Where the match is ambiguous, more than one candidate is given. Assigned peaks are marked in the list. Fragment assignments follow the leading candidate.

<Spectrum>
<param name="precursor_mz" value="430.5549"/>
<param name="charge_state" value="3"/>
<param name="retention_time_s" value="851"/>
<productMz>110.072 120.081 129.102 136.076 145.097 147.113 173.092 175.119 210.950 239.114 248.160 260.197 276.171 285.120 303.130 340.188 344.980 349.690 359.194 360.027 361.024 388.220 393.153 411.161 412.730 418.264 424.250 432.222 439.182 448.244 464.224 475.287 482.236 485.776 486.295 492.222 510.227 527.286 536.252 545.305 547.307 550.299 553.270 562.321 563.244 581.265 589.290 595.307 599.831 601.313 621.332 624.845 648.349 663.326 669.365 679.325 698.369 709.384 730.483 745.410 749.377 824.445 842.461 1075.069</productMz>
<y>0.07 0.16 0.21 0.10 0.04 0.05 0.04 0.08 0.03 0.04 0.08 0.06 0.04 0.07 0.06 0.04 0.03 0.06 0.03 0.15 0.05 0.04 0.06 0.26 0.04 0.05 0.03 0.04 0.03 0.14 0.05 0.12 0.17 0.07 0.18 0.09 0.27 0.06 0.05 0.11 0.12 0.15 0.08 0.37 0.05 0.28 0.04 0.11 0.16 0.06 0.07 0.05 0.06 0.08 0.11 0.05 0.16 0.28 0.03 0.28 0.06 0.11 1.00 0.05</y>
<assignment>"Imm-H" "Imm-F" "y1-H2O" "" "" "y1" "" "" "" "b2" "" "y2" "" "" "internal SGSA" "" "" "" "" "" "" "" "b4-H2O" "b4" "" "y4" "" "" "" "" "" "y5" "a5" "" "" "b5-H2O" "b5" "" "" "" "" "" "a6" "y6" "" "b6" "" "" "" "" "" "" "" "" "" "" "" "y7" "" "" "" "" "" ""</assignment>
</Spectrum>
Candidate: HTGDVAFSGSAIK, probability 99%
PTMs: none | Chemical formula: C56H88N16O19 | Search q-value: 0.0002 | Protein: Plasma membrane ATPase (PMA2, Q93Z22)

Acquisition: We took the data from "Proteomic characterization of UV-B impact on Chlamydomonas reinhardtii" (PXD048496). Sample origin: Chlamydomonas reinhardtii. The study examines how UV-B exposure changes the proteome of the green alga Chlamydomonas reinhardtii, with attention to photoprotection and light-harvesting complex proteins. Cells were exposed to UV-B or kept under a UV-B-blocking filter, both under dim white light, for 16 h, in three biological replicates each. Sample conditions: material: cells, membrane-enriched pellet; treatment: UV-B; time: 16 h; medium: High Salt Medium. Protein digestion was performed with trypsin. MS used: Q Exactive HF.